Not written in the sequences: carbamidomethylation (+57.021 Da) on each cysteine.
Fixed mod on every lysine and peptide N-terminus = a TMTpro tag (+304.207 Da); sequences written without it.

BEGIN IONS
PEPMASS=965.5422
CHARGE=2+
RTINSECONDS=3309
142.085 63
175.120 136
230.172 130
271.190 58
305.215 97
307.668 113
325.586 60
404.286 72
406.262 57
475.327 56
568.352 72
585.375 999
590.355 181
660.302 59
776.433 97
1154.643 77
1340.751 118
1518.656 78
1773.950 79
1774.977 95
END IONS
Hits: {"VADWLVQNDPSLLR": 0.90}
Mods: only the fixed ones
Chemical formula: C81[13C]7H141N21[15N]2O25
Monoisotopic mass: 1929.0645 Da
Error: +2.8 ppm
Share of listed intensity explained: 71%
Bonds covered: 6 of 13
Protein match: Centrosomal protein of 170 kDa protein B (Cep170b, Q80U49)
Residues: 314-327
Taxon: Mus musculus
Precursor neutral mass: 1929.070 Da
Residues the ladder does not order: L5-D9, P10-L13
Fragment assignments: 175.120 = y1, 585.375 = y5, 1154.643 = y10, 1340.751 = y11, 404.286 = b1, 475.327 = b2, 590.355 = b3, 776.433 = b4, 568.352 = y5-NH3, 305.215 = intact tag

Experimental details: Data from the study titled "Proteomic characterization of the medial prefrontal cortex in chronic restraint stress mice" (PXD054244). Sample origin: Mus musculus. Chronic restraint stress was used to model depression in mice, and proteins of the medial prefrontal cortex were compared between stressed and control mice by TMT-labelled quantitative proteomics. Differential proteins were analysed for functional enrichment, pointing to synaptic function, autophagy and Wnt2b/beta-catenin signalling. Sample details: material: medial prefrontal cortex. Enzyme: trypsin. Instrument of acquisition: Orbitrap Fusion Lumos.